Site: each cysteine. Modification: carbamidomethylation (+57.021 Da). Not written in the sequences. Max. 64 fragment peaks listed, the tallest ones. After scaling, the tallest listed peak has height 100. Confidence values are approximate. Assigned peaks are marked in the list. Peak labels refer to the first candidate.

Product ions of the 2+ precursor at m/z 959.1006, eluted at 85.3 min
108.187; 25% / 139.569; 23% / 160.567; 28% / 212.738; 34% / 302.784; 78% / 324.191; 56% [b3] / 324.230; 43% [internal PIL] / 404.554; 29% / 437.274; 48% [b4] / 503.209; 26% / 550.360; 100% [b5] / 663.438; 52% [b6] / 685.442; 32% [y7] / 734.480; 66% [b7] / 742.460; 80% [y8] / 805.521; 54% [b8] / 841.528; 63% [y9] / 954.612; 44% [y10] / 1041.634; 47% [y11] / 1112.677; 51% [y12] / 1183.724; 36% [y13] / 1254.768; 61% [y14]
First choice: [+27.9949]-VVPILLAAASLVGGGLVALR [fairly high]
Calculated monoisotopic mass: 1916.1823 Da
Error: +2.3 ppm
Cleavages seen: 11 of 19
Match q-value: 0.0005
Observed mass: 1916.187 Da
Stretches of unproven order: V1-P3, G14-R20

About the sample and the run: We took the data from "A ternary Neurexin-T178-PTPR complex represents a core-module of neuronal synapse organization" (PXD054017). The study's record names Mus musculus and Rattus norvegicus. Protein digestion was performed with trypsin. Fragmentation mode: HCD.